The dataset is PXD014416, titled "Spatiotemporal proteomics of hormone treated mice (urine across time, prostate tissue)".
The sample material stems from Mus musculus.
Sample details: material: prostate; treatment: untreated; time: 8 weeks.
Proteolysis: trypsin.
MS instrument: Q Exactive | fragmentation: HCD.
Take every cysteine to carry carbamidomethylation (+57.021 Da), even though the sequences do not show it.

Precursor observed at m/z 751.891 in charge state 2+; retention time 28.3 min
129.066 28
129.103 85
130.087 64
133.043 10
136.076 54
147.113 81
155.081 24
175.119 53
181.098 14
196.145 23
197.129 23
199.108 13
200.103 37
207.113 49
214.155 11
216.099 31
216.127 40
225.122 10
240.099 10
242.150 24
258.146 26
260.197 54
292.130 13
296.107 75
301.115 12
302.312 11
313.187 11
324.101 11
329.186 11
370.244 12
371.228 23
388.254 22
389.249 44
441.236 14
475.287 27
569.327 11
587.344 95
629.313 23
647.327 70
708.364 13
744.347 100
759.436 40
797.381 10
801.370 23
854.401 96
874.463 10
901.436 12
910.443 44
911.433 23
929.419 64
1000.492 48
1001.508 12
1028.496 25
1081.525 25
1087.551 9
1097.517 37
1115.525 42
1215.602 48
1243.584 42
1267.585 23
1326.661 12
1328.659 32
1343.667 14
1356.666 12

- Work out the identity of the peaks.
  147.113 (y1) | 260.197 (y2) | 388.254 (y3) | 475.287 (y4) | 759.436 (y7) | 874.463 (y8) | 129.066 (b2) | 200.103 (b3) | 313.187 (b4) | 629.313 (b6) | 744.347 (b7) | 801.370 (b8) | 929.419 (b9) | 1028.496 (b10) | 1115.525 (b11) | 1243.584 (b12) | 1356.666 (b13) | 129.103 (y1-H2O) | 130.087 (y1-NH3) | 370.244 (y3-H2O) | 371.228 (y3-NH3) | 1097.517 (b11-H2O) | 901.436 (a9) | 301.115 (N(+0.98)GQ internal) | 133.043 (imm. C(cam))

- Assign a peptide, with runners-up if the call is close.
  #1 GAALCRN(+0.98)GQVSQLK (prob. 0.99)

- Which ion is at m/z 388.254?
  The annotation at m/z 388.254 is y3, which stands for the last 3 residues (QLK), charge 1+.

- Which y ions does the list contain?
  y1, y2, y3, y4, y7 and y8.